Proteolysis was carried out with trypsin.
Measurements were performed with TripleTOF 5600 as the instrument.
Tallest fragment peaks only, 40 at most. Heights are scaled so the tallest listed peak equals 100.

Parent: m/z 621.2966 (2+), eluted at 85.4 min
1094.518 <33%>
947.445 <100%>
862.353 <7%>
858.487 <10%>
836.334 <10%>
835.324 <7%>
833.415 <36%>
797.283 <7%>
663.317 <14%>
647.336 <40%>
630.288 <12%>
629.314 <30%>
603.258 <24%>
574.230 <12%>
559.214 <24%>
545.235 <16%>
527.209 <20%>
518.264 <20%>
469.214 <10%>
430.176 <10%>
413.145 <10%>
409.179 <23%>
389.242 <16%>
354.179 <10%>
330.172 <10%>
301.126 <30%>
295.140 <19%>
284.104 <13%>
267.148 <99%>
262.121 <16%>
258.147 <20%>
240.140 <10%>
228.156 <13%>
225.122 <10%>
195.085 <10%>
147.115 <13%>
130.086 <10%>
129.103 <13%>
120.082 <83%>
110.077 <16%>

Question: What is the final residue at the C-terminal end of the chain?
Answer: Lysine, written K.

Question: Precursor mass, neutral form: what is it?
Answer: 1240.579 Da, from (m/z − 1.00728) × 2.

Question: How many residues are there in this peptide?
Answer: It has 9 residues.

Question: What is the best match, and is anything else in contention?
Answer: FFNWEEIEK - 0.99

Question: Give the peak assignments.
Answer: y7 at 947.445 | a2 at 267.148 | immonium F at 120.082 | y5 at 647.336 | y6 at 833.415 | y8 at 1094.518 | y5-H2O at 629.314 | int NWEE at 559.214 | b3 at 409.179 | y2-H2O at 258.147 | b2 at 295.140 | int FN at 262.121 | y3 at 389.242 | y1-H2O at 129.103 | y1 at 147.115 | y5-NH3 at 630.288 | y1-NH3 at 130.086 | int NWE at 430.176 | b6-NH3 at 836.334

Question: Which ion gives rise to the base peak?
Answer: mz=947.445; ion=y7; description=the last 7 residues (NWEEIEK), charge 1+

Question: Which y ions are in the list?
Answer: y1, y3, y5, y6, y7 and y8.

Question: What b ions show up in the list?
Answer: b2 and b3.

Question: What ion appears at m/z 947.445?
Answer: The ion y7 accounts for m/z 947.445: the last 7 residues (NWEEIEK), charge 1+.